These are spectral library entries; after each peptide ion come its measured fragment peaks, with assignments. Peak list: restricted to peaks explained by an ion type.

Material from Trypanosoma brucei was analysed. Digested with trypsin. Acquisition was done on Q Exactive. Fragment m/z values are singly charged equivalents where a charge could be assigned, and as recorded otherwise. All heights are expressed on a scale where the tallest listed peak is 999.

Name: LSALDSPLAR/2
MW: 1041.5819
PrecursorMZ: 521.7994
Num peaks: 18
131.082 52 internal-SA-CO
157.134 290 internal-AL-CO
159.077 102 internal-SA
173.129 311 a2
175.119 328 y1
183.113 375 b2-H2O
185.129 110 internal-AL
201.124 238 b2
254.150 488 b3-H2O
272.161 170 b3
439.268 57 y4-NH3
456.294 226 y4
543.326 895 y5
658.353 999 y6
771.437 458 y7
842.474 634 y8
911.497 45 y9-H2O
929.505 524 y9
Estimated confidence: 0.99

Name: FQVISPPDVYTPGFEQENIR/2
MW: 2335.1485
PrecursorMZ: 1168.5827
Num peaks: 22
120.081 141 Imm-F
136.076 105 Imm-Y
157.098 16 internal-SP-CO
175.119 75 y1
185.093 17 internal-SP
213.160 14 internal-VI
228.135 17 internal-QV
259.108 16 b2-NH3
276.135 464 b2
300.194 18 internal-VIS
310.139 18 internal-PPD
375.204 300 b3
409.208 12 internal-PPDV
572.273 42 internal-PPDVY
575.314 14 b5
659.346 12 y5
1089.532 346 y9
1190.588 79 y10
1353.632 119 y11
1664.770 31 y14
1761.847 999 y15
1848.853 32 y16
Estimated confidence: 0.99

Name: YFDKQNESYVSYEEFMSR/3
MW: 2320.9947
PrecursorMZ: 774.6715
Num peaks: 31
101.072 49 Imm-Q
102.056 73 Imm-E
104.053 30 Imm-M
120.081 279 Imm-F
136.076 999 Imm-Y
175.119 198 y1
187.108 56 internal-VS
223.108 141 internal-SY-CO
244.093 37 internal-NE
251.104 83 internal-SY
262.151 60 y2
283.145 227 a2
293.114 36 internal-YE
311.139 77 b2
393.192 63 y3
540.261 167 y4
574.257 37 y9 2+
669.303 299 y5
682.318 32 b5
780.331 53 y6-H2O
796.364 33 b6
798.342 339 y6
925.409 36 b7
961.410 322 y7
994.425 135 b8-H2O
1012.433 85 b8
1030.430 36 y8-H2O
1048.442 864 y8
1130.486 42 y9-NH3
1147.510 234 y9
1175.501 96 b9
Estimated confidence: 0.99

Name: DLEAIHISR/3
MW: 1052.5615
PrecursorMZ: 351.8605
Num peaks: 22
102.056 44 Imm-E
110.072 263 Imm-H
112.087 19 Imm-R-NH3
158.093 21 y1-NH3
173.092 83 internal-EA-CO
175.119 140 y1
183.077 32 internal-EA-H2O
201.087 89 internal-EA
201.124 737 a2
223.156 60 internal-IH-CO
229.118 57 b2
245.125 22 y2-NH3
251.151 75 internal-IH
262.151 183 y2
322.189 26 internal-AIH
375.235 381 y3
495.268 20 y4-NH3
512.295 999 y4
625.379 182 y5
696.416 115 y6
807.447 310 y7-H2O
825.457 69 y7
Estimated confidence: 0.99

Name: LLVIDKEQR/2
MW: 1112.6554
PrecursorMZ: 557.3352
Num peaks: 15
101.072 85 Imm-Q
102.055 90 Imm-E
175.120 312 y1
185.165 182 internal-LV-CO
199.181 499 a2
213.159 76 internal-LV
227.176 587 b2
303.178 128 y2
326.244 123 b3
432.222 51 y3
500.795 125 y8 2+
560.318 348 y4
675.342 520 y5
788.426 872 y6
887.494 999 y7
Estimated confidence: 0.99